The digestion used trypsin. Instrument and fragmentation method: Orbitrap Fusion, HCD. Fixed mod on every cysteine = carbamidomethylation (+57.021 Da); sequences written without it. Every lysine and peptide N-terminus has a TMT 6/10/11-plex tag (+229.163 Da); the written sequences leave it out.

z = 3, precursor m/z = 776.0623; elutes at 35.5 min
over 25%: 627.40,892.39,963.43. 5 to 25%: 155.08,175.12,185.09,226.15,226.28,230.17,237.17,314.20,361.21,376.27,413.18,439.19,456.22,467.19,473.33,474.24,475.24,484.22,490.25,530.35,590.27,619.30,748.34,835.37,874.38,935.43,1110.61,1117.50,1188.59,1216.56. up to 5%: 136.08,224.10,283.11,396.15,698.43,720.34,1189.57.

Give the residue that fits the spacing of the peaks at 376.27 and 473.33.
Measured gap 97.06 versus residue mass 97.05: a match to proline (P).

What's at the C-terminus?
Lysine, written K.

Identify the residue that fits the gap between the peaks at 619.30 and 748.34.
The match is glutamate (E): gap 129.04, residue mass 129.04.

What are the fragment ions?
- internal PG, 155.08
- internal PS, 185.09
- cleaved tag, 230.17
- y2^2, 237.17
- y4^2, 314.20
- b1, 361.21
- y1, 376.27
- internal PSGNG, 413.18
- y2, 473.33
- internal PSGNGA, 484.22
- b2, 490.25
- y3, 530.35
- b3, 619.30
- y4, 627.40
- y5, 698.43
- a4, 720.34
- b4, 748.34
- b5, 835.37
- b6-H2O, 874.38
- b6, 892.39
- a7, 935.43
- b7, 963.43
- y10, 1110.61
- b9, 1117.50
- b10, 1216.56

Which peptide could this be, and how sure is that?
- MEEESGAPGVPSGNGAPGPK, very strong, 99%

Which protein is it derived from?
Heterogeneous nuclear ribonucleoprotein M (HNRNPM, P52272), residues 18 to 37.

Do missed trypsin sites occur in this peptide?
Zero missed sites.

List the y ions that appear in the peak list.
y1, y2, y3, y4, y5 and y10.

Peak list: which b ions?
b1, b2, b3, b4, b5, b6, b7, b9 and b10.